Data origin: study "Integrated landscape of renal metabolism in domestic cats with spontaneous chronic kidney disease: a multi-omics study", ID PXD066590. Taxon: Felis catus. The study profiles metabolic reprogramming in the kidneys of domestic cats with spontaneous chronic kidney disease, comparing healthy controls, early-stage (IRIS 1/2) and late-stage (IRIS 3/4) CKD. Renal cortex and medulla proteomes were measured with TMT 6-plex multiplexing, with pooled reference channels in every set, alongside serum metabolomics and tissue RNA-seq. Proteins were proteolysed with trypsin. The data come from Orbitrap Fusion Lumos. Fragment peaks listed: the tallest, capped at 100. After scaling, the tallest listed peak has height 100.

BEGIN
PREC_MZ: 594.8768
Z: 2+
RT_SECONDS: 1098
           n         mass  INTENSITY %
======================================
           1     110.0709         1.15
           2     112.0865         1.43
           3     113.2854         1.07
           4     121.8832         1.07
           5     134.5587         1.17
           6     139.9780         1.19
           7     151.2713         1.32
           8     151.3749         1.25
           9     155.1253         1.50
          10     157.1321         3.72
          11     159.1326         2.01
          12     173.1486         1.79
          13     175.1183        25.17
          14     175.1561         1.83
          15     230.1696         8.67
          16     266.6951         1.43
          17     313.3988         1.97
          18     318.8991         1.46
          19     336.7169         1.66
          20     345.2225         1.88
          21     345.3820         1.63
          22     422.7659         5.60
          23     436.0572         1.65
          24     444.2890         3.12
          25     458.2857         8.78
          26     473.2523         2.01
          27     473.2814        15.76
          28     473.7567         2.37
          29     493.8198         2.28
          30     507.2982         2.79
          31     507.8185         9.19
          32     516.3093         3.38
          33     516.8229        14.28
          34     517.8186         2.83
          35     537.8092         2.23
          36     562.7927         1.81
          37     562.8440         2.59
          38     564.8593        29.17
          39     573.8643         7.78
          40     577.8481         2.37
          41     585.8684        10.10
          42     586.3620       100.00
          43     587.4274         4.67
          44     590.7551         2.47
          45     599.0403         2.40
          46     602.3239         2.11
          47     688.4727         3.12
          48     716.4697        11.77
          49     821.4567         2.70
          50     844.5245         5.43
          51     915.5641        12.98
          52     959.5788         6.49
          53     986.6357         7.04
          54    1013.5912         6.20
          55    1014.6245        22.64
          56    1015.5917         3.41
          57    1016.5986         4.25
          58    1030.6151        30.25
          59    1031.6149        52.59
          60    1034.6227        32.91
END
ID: [+229.1629]-K[+229.1629]EAGLGR (60%)
Matched peaks: 175.1183 (y1), 345.2225 (y3), 473.2814 (y5), 602.3239 (y6), 587.4274 (b1), 716.4697 (b2), 844.5245 (b4), 422.7659 (b4(2+)), 1014.6245 (b6), 507.8185 (b6(2+)), 688.4727 (a2), 986.6357 (a6), 585.8684 (precursor-18(2+)), 586.3620 (precursor-17(2+)), 112.0865 (immonium R-17), 230.1696 (whole tag)